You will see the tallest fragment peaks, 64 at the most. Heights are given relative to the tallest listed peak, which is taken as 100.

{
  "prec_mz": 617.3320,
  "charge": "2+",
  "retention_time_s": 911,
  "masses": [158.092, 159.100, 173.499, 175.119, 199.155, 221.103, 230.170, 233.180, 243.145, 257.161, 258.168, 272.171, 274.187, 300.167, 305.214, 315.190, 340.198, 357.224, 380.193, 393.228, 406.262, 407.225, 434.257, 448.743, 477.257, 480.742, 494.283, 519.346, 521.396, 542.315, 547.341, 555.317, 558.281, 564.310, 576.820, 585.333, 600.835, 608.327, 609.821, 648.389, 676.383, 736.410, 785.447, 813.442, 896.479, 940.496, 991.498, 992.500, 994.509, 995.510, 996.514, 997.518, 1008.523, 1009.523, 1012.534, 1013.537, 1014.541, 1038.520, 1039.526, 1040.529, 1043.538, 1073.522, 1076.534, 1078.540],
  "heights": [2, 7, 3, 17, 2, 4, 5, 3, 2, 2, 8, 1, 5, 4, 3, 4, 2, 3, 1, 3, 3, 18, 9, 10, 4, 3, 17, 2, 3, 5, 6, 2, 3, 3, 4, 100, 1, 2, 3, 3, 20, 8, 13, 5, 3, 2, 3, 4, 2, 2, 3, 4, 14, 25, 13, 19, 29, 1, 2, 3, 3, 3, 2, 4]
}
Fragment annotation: 158.092 [y1-NH3] | 175.119 [y1] | 257.161 [y2-NH3] | 274.187 [y2] | 305.214 [intact tag] | 357.224 [y3-CH4SO] | 380.193 [int LEH] | 406.262 [a1] | 407.225 [b4^2] | 434.257 [b1] | 480.742 [b5^2] | 494.283 [y4-CH4SO] | 519.346 [a2] | 547.341 [b2] | 558.281 [y4] | 585.333 [parent-CH4SO^2] | 608.327 [parent-H2O^2] | 648.389 [a3] | 676.383 [b3] | 736.410 [y6-CH4SO] | 785.447 [a4] | 813.442 [b4] | 896.479 [b5-CH4SO]
Interpretation: (tmtpro)-ELEHM(ox)VR 0.98
Mass error: -1.1 ppm
Backbone bonds with an ion: 6 of 6
Residues the ladder does not order: none

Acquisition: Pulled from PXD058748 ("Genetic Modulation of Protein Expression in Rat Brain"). The sample originates from Rattus norvegicus. Sample details: material: whole brain. enzyme=trypsin. Instrument and fragmentation method: Orbitrap Fusion, HCD.